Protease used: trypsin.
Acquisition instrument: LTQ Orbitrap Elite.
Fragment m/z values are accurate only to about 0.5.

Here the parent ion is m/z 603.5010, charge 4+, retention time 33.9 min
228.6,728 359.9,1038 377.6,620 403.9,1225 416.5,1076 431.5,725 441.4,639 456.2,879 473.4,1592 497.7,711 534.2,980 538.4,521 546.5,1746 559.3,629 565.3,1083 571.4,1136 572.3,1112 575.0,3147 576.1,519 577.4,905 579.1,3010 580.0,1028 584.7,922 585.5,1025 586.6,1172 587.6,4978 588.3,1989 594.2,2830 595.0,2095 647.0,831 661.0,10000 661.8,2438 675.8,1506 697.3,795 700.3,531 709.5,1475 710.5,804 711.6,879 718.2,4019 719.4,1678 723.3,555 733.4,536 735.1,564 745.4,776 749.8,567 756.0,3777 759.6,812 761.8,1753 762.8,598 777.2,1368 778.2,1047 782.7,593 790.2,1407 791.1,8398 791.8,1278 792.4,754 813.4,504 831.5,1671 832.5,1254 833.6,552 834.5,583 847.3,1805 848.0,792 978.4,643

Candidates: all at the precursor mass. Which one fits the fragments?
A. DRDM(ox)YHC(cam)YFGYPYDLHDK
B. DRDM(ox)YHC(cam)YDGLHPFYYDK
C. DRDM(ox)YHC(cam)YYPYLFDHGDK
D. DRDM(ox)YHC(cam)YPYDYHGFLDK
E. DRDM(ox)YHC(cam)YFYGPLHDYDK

DRDM(ox)YHC(cam)YYPYLFDHGDK, labeled C. Count the b and y ions that match: 12 for A, 16 for B, 23 for C, 11 for D and 12 for E.

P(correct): 99%
Assigned peaks:
- 661.0: b9(2+)
- 791.1: b11(2+)
- 718.2: y6
- 756.0: b17(3+)
- 579.1: b8(2+)
- 847.3: b12(2+)
- 546.5: y9(2+)
- 719.4: y6+i
- 831.5: y7
- 473.4: y11(3+) or b10(3+)
- 675.8: y15(3+)
- 709.5: y11(2+) or b10(2+)
- 571.4: y5
- 416.5: y7(2+)
- 359.9: y6(2+)
- 534.2: b4
- 456.2: y4
- 697.3: b5
- 978.4: b14(2+)
- 834.5: b6
- 813.4: y7-18